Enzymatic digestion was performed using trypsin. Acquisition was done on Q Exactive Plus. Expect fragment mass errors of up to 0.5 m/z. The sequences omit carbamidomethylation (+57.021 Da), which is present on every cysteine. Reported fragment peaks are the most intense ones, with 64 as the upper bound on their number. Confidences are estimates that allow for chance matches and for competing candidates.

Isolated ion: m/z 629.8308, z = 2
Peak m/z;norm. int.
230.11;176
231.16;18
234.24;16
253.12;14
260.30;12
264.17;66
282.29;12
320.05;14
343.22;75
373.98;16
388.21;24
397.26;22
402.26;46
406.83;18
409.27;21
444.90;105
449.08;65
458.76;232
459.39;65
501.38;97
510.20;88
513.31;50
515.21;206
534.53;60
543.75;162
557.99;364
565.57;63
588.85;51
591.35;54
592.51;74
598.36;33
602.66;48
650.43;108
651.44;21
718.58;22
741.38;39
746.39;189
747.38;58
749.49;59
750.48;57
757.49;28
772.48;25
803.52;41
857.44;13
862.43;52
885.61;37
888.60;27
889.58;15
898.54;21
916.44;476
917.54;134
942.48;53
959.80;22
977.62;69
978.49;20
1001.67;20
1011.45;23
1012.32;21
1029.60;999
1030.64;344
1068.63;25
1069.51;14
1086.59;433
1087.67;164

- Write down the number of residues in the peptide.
  Residue count: 13.

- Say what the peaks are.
  230.11: y3; 264.17: b3-H2O; 343.22: y4; 397.26: b4; 458.76: b9++; 510.20: b5; 513.31: y6; 515.21: b10++; 543.75: b11++; 557.99: y11++; 591.35: b6-H2O; 650.43: y7; 651.44: y7 isotope; 746.39: b7; 747.38: b7 isotope; 749.49: y8; 803.52: b8; 898.54: b9-H2O; 916.44: b9; 917.54: b9 isotope; 977.62: y10; 978.49: y10 isotope; 1029.60: b10; 1030.64: b10 isotope; 1068.63: b11-H2O; 1069.51: b11-H2O isotope; 1086.59: b11; 1087.67: b11 isotope

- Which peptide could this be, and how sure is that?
  SGHDIVHGLIGPG
Confidence in the match: confident, 99%

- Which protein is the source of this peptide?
  Putative aminopeptidase YhfE (yhfE, O07603), residues 303 to 315.

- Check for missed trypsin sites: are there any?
  The peptide contains none.

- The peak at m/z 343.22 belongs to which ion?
  The ion observed at m/z 343.22 is y4. It represents the last 4 residues (IGPG), charge 1+.

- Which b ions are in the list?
  b4, b5, b7, b8, b9, b10 and b11.